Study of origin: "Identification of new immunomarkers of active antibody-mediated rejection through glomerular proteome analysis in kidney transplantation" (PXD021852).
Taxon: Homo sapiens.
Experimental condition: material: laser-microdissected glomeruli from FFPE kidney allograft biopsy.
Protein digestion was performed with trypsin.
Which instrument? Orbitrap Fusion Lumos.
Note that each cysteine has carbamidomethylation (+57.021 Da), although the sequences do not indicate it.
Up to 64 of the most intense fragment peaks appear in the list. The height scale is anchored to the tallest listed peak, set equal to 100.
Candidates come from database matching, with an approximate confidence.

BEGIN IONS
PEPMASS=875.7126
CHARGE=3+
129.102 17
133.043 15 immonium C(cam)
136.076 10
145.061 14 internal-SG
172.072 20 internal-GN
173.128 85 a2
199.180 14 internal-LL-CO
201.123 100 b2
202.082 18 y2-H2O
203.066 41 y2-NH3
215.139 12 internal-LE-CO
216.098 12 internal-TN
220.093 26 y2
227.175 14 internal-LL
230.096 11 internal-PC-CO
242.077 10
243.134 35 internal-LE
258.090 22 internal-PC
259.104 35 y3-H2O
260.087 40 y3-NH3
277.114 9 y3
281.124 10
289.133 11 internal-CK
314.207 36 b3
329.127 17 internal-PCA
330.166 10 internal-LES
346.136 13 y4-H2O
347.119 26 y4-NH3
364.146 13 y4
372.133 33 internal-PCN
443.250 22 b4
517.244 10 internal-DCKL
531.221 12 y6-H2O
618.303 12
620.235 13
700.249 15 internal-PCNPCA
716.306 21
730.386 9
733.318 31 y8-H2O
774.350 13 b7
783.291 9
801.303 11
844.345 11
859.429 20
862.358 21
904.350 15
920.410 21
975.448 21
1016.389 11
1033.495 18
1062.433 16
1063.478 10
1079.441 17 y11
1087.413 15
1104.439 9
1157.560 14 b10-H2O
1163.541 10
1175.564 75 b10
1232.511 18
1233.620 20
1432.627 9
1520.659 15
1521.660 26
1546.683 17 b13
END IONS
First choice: SLLESEDCKLPCNPCATTNASGNS (strong, 90%)
Formula: C103H169N31O43S3
Protein: Keratin, type I cuticular Ha4 (KRT34, O76011)
Residues: 358-381
Measured neutral mass: 2624.116 Da
Specificity: one end was not made by the enzyme